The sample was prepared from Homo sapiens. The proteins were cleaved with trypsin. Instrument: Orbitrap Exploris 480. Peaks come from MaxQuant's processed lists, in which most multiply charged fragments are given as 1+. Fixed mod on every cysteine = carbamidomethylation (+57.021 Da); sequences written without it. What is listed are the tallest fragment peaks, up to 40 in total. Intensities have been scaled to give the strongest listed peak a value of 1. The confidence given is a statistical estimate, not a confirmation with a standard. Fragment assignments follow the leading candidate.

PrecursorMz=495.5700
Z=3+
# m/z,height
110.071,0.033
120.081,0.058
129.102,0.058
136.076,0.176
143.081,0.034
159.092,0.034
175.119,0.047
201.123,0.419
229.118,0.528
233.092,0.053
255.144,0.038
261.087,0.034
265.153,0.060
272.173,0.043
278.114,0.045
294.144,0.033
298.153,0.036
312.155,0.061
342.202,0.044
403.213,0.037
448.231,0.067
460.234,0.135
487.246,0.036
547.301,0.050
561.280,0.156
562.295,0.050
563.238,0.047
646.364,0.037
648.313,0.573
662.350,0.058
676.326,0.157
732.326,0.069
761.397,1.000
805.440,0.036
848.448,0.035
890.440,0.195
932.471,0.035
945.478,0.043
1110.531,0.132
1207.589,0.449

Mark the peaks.
175.119 [y1] | 448.231 [y4] | 547.301 [y5] | 646.364 [y6] | 761.397 [y7] | 1110.531 [y10] | 1207.589 [y11] | 278.114 [b2] | 261.087 [b2-NH3] | 110.071 [imm(H)] | 136.076 [imm(Y)]

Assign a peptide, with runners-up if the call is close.
YNPPDHDVVAMAR
Match confidence: 0.99

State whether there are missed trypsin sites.
There are none.